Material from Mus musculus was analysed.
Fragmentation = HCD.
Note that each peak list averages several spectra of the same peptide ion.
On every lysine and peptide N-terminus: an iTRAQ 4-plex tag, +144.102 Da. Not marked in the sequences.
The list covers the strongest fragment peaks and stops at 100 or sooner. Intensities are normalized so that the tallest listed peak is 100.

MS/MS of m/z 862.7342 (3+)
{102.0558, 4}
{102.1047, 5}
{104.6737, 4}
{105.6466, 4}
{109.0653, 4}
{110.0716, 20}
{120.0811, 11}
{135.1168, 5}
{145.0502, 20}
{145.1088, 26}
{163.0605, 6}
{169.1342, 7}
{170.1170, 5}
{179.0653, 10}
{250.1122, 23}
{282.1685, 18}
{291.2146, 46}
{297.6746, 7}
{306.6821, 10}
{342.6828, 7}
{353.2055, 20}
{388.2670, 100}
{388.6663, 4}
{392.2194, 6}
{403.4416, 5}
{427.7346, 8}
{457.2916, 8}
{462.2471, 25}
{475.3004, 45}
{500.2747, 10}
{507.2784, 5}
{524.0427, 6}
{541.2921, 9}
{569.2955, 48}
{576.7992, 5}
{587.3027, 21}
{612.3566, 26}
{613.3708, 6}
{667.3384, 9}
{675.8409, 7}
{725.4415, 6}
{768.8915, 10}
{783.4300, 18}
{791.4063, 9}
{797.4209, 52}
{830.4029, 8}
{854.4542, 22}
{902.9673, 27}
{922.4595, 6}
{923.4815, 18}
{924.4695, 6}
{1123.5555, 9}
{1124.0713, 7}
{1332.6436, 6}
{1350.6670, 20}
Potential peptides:
1. HAFSPVAS[Phospho]VESAS[Phospho]GETLHSPK, possible
2. HAFSPVAS[Phospho]VESASGET[Phospho]LHSPK, unlikely
3. HAFSPVASVES[Phospho]AS[Phospho]GETLHSPK, unlikely
4. HAFSPVAS[Phospho]VES[Phospho]ASGETLHSPK, unlikely
Annotated peaks (top candidate): 291.2146 [y1], 388.2670 [y2], 475.3004 [y3], 612.3566 [y4], 306.6821 [y4²⁺], 725.4415 [y5], 282.1685 [b1], 353.2055 [b2], 500.2747 [b3], 587.3027 [b4], 342.6828 [b5²⁺], 783.4300 [b6], 392.2194 [b6²⁺], 854.4542 [b7], 427.7346 [b7²⁺], 457.2916 [y3-H2O], 297.6746 [y4-H2O²⁺], 541.2921 [y9-H3PO4²⁺], 569.2955 [b4-H2O], 923.4815 [b8-H3PO4], 462.2471 [b8-H3PO4²⁺], 102.0558 [immonium E], 110.0716 [immonium H], 120.0811 [immonium F], 145.1088 [tag ion], 613.3708 [y4 13C], 924.4695 [b8-H3PO4 13C]